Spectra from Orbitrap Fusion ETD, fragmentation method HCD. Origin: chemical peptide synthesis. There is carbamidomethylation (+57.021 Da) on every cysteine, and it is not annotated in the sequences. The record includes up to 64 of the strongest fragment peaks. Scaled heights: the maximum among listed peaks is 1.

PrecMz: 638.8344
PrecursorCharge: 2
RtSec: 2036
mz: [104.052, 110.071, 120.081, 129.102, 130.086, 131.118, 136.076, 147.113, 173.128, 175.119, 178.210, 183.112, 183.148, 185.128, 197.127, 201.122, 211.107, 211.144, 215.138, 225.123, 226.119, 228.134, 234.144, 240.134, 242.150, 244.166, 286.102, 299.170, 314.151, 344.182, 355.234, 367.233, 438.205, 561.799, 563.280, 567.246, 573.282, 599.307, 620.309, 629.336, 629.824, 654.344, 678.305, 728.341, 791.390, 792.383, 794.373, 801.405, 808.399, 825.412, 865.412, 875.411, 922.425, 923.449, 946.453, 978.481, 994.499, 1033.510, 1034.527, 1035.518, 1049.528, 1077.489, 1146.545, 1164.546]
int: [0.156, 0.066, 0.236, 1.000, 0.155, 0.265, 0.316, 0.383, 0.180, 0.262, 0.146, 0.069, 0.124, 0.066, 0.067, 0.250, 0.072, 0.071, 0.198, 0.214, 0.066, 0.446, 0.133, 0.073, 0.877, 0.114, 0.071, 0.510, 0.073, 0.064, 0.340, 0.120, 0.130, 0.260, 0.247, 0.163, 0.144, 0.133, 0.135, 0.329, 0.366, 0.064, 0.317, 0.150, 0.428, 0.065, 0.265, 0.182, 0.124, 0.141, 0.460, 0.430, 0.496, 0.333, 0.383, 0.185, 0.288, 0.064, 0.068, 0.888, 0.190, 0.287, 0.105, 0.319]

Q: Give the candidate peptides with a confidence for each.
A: LQLMIDSQNSK
Probability: 99%

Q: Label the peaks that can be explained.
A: 147.113: y1+ +K | 234.144: y2+ +S | 563.280: y5+ +SQN | 678.305: y6+ +D | 791.390: y7+ +I | 922.425: y8+ +M | 1035.518: y9+ +L | 242.150: b2+ +LQ | 355.234: b3+ +L | 129.102: y1-H2O+ | 130.086: y1-NH3+ | 1146.545: y10-NH3+ | 573.282: y10-H2O++ | 225.123: b2-NH3+ | 629.824: precursor-H2O++ | 104.052: immonium M | 792.383: y7+ isotope

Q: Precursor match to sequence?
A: The m/z should be 638.8319 in theory, so the error is +3.9 ppm.

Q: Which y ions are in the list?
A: y1, y2, y5, y6, y7, y8 and y9.